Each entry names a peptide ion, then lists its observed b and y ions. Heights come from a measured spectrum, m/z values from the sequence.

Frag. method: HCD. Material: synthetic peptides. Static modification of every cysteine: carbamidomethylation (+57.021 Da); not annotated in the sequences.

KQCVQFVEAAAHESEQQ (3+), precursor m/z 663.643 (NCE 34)
147.076 / 1.00 = y1
209.099 / 0.06 = b3^2+
257.161 / 0.07 = b2
275.135 / 0.04 = y2
322.663 / 0.16 = b5^2+
396.197 / 0.09 = b6^2+
417.191 / 0.10 = b3
445.731 / 0.02 = b7^2+
510.253 / 0.04 = b8^2+
516.260 / 0.23 = b4
545.771 / 0.05 = b9^2+
581.290 / 0.05 = b10^2+
644.318 / 0.41 = b5
685.338 / 0.12 = b12^2+
749.859 / 0.18 = b13^2+
757.311 / 0.05 = y6
791.387 / 0.50 = b6
793.375 / 0.17 = b14^2+
828.348 / 0.04 = y7
857.896 / 0.15 = b15^2+
890.455 / 0.14 = b7
921.926 / 0.07 = b16^2+
970.422 / 0.05 = y9
1019.498 / 0.06 = b8
1090.535 / 0.03 = b9
1099.465 / 0.06 = y10
1161.572 / 0.04 = b10
1232.609 / 0.12 = b11

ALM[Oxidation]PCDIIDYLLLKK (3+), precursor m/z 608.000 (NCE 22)
185.128 / 0.11 = b2
332.164 / 0.12 = b3
697.392 / 0.01 = y11^2+
745.918 / 1.00 = y12^2+
777.523 / 0.02 = y6
817.358 / 0.02 = b7
819.436 / 0.38 = y13^2+
892.550 / 0.02 = y7

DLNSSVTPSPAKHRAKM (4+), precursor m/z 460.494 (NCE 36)
150.058 / 0.38 = y1
229.118 / 0.20 = b2
278.153 / 0.04 = y2
313.517 / 0.03 = y8^3+
321.679 / 0.04 = y5^2+
343.161 / 0.10 = b3
349.190 / 0.03 = y3
374.878 / 0.21 = y10^3+
385.726 / 0.07 = y6^2+
408.561 / 0.04 = y11^3+
421.245 / 0.05 = y7^2+
430.193 / 0.06 = b4
469.771 / 1.00 = y8^2+
499.605 / 0.02 = y14^3+
505.292 / 0.11 = y4
513.287 / 0.42 = y9^2+
537.619 / 0.03 = y15^3+
561.814 / 0.99 = y10^2+
612.338 / 0.43 = y11^2+
642.350 / 0.20 = y5
661.872 / 0.12 = y12^2+
705.388 / 0.10 = y13^2+
770.445 / 0.08 = y6
841.482 / 0.05 = y7
938.535 / 0.13 = y8
1025.567 / 0.04 = y9
1122.620 / 0.04 = y10

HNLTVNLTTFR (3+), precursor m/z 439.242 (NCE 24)
175.119 / 0.08 = y1
212.121 / 0.02 = y3^2+
233.624 / 0.05 = b4^2+
252.109 / 0.13 = b2
262.645 / 0.04 = y4^2+
283.158 / 0.01 = b5^2+
319.187 / 0.01 = y5^2+
322.187 / 0.12 = y2
340.180 / 0.03 = b6^2+
365.193 / 0.12 = b3
396.722 / 0.03 = b7^2+
423.235 / 0.73 = y3
447.246 / 0.03 = b8^2+
466.241 / 0.41 = b4
524.283 / 1.00 = y4
565.309 / 0.27 = b5
637.367 / 0.26 = y5
679.352 / 0.59 = b6
751.410 / 0.21 = y6
792.436 / 0.06 = b7

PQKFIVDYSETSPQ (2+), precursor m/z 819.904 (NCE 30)
147.076 / 0.11 = y1
226.119 / 0.07 = b2
244.129 / 1.00 = y2
331.161 / 0.11 = y3
354.214 / 0.06 = b3
432.209 / 0.01 = y4
501.282 / 0.05 = b4
614.366 / 0.05 = b5
713.434 / 0.07 = b6
828.461 / 0.03 = b7
991.525 / 0.03 = b8
1078.557 / 0.02 = b9
1207.599 / 0.03 = b10
1308.647 / 0.03 = b11
1395.679 / 0.10 = b12